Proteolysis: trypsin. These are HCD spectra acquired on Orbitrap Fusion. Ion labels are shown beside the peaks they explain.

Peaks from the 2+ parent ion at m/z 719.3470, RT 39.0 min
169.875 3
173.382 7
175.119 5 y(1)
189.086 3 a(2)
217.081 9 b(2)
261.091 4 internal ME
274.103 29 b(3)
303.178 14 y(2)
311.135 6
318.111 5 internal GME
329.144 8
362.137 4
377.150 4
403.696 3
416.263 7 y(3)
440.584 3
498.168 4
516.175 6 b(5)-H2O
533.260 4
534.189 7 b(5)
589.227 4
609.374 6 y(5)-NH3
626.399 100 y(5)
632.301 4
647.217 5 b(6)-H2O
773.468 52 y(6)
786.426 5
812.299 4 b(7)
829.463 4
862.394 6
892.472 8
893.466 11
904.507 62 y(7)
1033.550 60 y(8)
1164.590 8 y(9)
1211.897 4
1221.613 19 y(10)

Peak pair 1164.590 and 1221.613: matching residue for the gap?
Here the gap is 57.023, a match for glycine (G) with its residue mass of 57.021.

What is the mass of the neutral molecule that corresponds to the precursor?
Subtract 1.00728 from the m/z and multiply the result by 2: 1436.679 Da.

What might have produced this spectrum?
{"TDGMEMFPLIQR": "confident"}

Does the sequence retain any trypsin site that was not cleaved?
No site was missed.

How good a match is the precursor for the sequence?
Theoretical m/z = 719.3469, thus error = +0.2 ppm.